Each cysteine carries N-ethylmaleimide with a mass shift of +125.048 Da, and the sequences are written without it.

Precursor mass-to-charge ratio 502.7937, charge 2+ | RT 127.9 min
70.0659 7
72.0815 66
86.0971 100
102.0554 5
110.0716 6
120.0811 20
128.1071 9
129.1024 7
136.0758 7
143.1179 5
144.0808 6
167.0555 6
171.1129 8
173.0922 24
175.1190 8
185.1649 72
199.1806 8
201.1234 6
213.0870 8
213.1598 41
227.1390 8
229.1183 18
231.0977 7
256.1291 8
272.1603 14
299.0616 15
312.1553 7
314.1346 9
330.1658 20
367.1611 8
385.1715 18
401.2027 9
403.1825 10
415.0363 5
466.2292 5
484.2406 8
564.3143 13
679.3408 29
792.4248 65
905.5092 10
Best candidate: VLLDELFR
Match probability: 0.99
Chemical formula: C47H77N11O13
Theoretical neutral mass: 1003.5702 Da
Mass error: +2.6 ppm
From protein: Protein spartin (spartin, Q9VN45)
Residues: 165-172
Precursor neutral mass: 1003.573 Da
Fragment annotation: imm. V 72.0815; imm. L/I 86.0971; imm. E 102.0554; imm. F 120.0811; y1 175.1190; a2 185.1649; int. LD-CO 201.1234; b2 213.1598; int. LD 229.1183; y4 564.3143; y5 679.3408; y6 792.4248; y7 905.5092

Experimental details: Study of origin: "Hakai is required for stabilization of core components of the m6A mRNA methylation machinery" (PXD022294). The sample analysed here came from Drosophila melanogaster. Proteins were digested with trypsin. Tandem mass spectra were obtained on Q Exactive Plus by means of HCD fragmentation.